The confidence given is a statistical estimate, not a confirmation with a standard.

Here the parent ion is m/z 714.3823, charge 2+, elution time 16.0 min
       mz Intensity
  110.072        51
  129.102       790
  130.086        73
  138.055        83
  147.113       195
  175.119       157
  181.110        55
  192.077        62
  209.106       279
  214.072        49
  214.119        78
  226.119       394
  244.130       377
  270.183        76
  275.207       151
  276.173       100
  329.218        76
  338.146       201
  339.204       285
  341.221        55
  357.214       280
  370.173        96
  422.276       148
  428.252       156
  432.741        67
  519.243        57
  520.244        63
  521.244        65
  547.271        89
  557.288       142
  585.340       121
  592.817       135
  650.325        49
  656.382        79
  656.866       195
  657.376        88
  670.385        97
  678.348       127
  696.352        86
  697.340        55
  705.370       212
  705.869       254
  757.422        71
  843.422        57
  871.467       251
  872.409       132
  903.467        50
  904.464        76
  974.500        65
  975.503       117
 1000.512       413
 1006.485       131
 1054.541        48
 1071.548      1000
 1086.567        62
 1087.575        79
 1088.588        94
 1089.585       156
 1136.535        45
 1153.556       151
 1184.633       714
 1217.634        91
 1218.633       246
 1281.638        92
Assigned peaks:
147.11 y1 +K
275.21 y2 +K
422.28 y3 +F
585.34 y4 +Y
656.38 y5 +A
757.42 y6 +T
871.47 y7 +N
1000.51 y8 +E
1071.55 y9 +A
1184.63 y10 +L
592.82 y10 2+
656.87 y11 2+ +K
244.13 b2 +DK
357.21 b3 +L
428.25 b4 +A
557.29 b5 +E
843.42 b8 +NTA
1006.49 b9 +Y
1153.56 b10 +F
1281.64 b11 +K
129.10 y1-H2O
130.09 y1-NH3
226.12 b2-H2O
339.20 b3-H2O
1136.54 b10-NH3
329.22 a3
705.37 precursor-H2O 2+
705.87 precursor-NH3 2+
276.17 int(FK)
Proposed peptides:
* DKLAENTAYFKK | almost certain
Chemical formula: C65H102N16O20
Theoretical neutral mass: 1426.7456 Da
Error: +3.1 ppm
Backbone bonds with an ion: 11 of 11
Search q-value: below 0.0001
Species: Cellulophaga lytica
Neutral mass: 1426.750 Da
Order not fixed by the main ion series: none

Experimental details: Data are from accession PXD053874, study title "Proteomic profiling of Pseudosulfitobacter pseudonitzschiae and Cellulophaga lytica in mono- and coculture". Species listed for the study: Cellulophaga lytica and Pseudosulfitobacter pseudonitzschiae. The sample: material: cells from agar colonies; medium: RMAR agar (1.2% agar). Cleaved with trypsin. The peptide ions were fragmented by HCD; the mass spectrometer was Orbitrap Exploris 480.